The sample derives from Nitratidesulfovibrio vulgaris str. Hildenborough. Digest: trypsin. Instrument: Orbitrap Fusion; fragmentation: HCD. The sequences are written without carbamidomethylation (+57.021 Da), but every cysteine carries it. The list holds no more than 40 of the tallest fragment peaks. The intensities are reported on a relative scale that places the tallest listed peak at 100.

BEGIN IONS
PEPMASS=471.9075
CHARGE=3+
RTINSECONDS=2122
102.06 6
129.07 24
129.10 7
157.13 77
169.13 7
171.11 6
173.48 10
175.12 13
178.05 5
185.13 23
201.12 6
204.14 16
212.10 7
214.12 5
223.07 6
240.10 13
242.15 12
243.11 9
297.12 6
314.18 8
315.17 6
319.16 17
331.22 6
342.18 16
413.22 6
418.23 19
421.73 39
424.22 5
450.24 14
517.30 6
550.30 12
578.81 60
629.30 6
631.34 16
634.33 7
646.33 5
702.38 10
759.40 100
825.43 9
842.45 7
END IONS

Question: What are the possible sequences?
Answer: EQGGVTPVGEERR, probability 0.99

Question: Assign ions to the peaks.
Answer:
102.06 → a1
175.12 → y1
214.12 → internal GGV
240.10 → b2-H2O
243.11 → internal QGG
297.12 → b3-H2O
315.17 → internal GGVT
331.22 → y2
342.18 → internal QGGV
413.22 → y7-NH3^2+
421.73 → y7^2+
550.30 → y10^2+
578.81 → y11^2+
629.30 → y5-NH3
634.33 → y12-NH3^2+
646.33 → y5
842.45 → y7

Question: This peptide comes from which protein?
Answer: Glycine--tRNA ligase beta subunit (glyS, Q72AU3), residues 209 to 221.

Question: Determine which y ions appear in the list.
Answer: y1, y2, y5, y7, y10 and y11.

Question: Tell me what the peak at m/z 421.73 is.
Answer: The ion y7^2+ gives the peak at m/z 421.73; it corresponds to the last 7 residues (PVGEERR), charge 2+.

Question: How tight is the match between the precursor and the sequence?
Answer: Calc. m/z 471.9075, error -0.1 ppm.